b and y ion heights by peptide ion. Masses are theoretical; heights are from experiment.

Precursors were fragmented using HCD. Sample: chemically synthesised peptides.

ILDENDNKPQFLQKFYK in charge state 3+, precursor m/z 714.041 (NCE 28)
147.113 (120) [y1] 227.175 (290) [b2] 310.176 (80) [y2] 342.202 (80) [b3] 457.245 (80) [y3] 471.245 (30) [b4] 585.340 (70) [y4] 599.835 (120) [y9(2+)]
657.820 (90) [b11(2+)] 713.398 (90) [y5] 720.904 (60) [y11(2+)] 778.417 (130) [y12(2+)] 835.438 (160) [y13(2+)] 899.960 (220) [y14(2+)] 942.453 (50) [b8] 957.473 (999) [y15(2+)]
973.551 (80) [y7] 1014.015 (420) [y16(2+)] 1101.609 (40) [y8] 1198.662 (350) [y9]

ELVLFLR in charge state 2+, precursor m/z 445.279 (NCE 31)
175.119 (220) [y1] 243.134 (180) [b2] 274.681 (20) [y4(2+)] 288.203 (200) [y2] 342.202 (20) [b3] 435.271 (709) [y3] 548.355 (999) [y4] 647.424 (619) [y5]
760.508 (40) [y6]

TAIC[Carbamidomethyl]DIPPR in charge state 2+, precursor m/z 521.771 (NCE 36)
173.092 (509) [b2] 175.119 (380) [y1] 272.172 (80) [y2] 286.176 (130) [b3] 369.224 (809) [y3] 482.309 (809) [y4] 561.234 (30) [b5] 597.336 (380) [y5]
757.366 (999) [y6] 771.371 (40) [b7] 870.450 (370) [y7] 941.487 (30) [y8]

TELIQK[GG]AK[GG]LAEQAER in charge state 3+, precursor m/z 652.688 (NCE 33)
175.119 (260) [y1] 231.098 (999) [b2] 344.182 (390) [b3] 375.199 (130) [y3] 457.266 (60) [b4] 503.257 (170) [y4] 529.783 (50) [y8(2+)] 632.300 (310) [y5]
686.371 (160) [y10(2+)] 703.337 (569) [y6] 750.400 (70) [y11(2+)] 806.942 (90) [y12(2+)] 816.421 (509) [y7] 863.484 (110) [y13(2+)] 1058.559 (190) [y8] 1129.596 (230) [y9]
1371.734 (70) [y10]

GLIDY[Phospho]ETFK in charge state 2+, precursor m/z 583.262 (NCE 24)
147.113 (40) [y1] 171.113 (200) [b2] 284.197 (80) [b3] 294.181 (20) [y2] 395.229 (20) [y3] 399.224 (20) [b4] 498.210 (999) [y7(2+)] 524.271 (20) [y4]
554.752 (30) [y8(2+)] 767.301 (140) [y5] 882.328 (779) [y6] 995.412 (470) [y7]

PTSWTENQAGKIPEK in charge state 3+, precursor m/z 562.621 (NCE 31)
147.113 (190) [y1] 199.108 (250) [b2] 276.155 (60) [y2] 286.140 (80) [b3] 336.208 (10) [y6(2+)] 371.727 (50) [y7(2+)] 373.208 (999) [y3] 472.219 (60) [b4]
486.292 (160) [y4] 492.777 (50) [y9(2+)] 557.299 (50) [y10(2+)] 573.267 (70) [b5] 607.822 (170) [y11(2+)] 614.387 (20) [y5] 657.328 (40) [b12(2+)] 671.409 (290) [y6]
700.862 (130) [y12(2+)] 702.309 (110) [b6] 705.854 (10) [b13(2+)] 742.446 (320) [y7] 744.378 (300) [y13(2+)] 794.902 (200) [y14(2+)] 870.504 (40) [y8] 944.411 (20) [b8]
984.547 (90) [y9] 1113.590 (60) [y10] 1200.564 (20) [b11] 1214.638 (70) [y11]

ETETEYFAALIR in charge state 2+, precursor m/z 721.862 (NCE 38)
175.119 (380) [y1] 231.098 (390) [b2] 288.203 (130) [y2] 360.140 (80) [b3] 401.287 (160) [y3] 461.188 (30) [b4] 472.324 (280) [y4] 543.361 (559) [y5]
690.430 (839) [y6] 853.493 (999) [y7] 982.536 (460) [y8] 1083.583 (400) [y9] 1212.626 (170) [y10]

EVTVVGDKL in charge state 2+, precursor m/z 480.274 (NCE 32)
132.102 (152) [y1] 229.118 (228) [b2] 260.197 (367) [y2] 315.695 (25) [y6(2+)] 330.166 (114) [b3] 366.219 (63) [y7(2+)] 375.224 (101) [y3] 432.245 (696) [y4]
531.314 (999) [y5] 630.382 (240) [y6] 731.430 (619) [y7] 828.446 (38) [b8] 830.498 (38) [y8]

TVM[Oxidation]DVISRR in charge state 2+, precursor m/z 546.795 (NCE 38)
175.119 (999) [y1] 201.123 (473) [b2] 266.172 (53) [y4(2+)] 315.706 (981) [y5(2+)] 331.220 (35) [y2] 348.159 (35) [b3] 373.219 (140) [y6(2+)] 418.252 (123) [y3]
446.737 (105) [y7(2+)] 463.186 (35) [b4] 496.271 (53) [y8(2+)] 531.336 (140) [y4] 630.405 (140) [y5] 745.432 (140) [y6] 892.467 (18) [y7] 918.471 (35) [b8]

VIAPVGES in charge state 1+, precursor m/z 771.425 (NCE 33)
213.160 (150) [b2] 235.092 (10) [y2] 284.197 (70) [b3] 292.114 (60) [y3] 381.250 (50) [b4] 391.182 (50) [y4] 480.318 (20) [b5] 488.235 (999) [y5]
537.340 (20) [b6] 559.272 (330) [y6] 666.382 (30) [b7]

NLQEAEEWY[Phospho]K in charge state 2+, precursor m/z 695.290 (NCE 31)
147.113 (619) [y1] 228.134 (450) [b2] 356.193 (470) [b3] 390.142 (859) [y2] 576.222 (689) [y3] 705.264 (130) [y4] 834.307 (360) [y5] 905.344 (989) [y6]
1034.387 (999) [y7]

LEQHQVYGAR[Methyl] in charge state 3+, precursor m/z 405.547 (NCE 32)
189.135 (410) [y1] 240.632 (30) [y4(2+)] 243.134 (100) [b2] 260.172 (50) [y2] 290.166 (30) [y5(2+)] 317.193 (579) [y3] 354.195 (90) [y6(2+)] 422.725 (340) [y7(2+)]
480.257 (999) [y4] 508.251 (60) [b4] 579.325 (719) [y5] 636.310 (60) [b5] 707.383 (839) [y6]

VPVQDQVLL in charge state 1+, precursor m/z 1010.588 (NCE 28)
197.128 (100) [b2] 296.197 (60) [b3] 424.255 (210) [b4] 539.282 (260) [b5] 587.340 (40) [y5] 667.341 (869) [b6] 715.398 (40) [y6] 766.409 (999) [b7]
814.467 (30) [y7] 879.493 (470) [b8] 911.520 (90) [y8]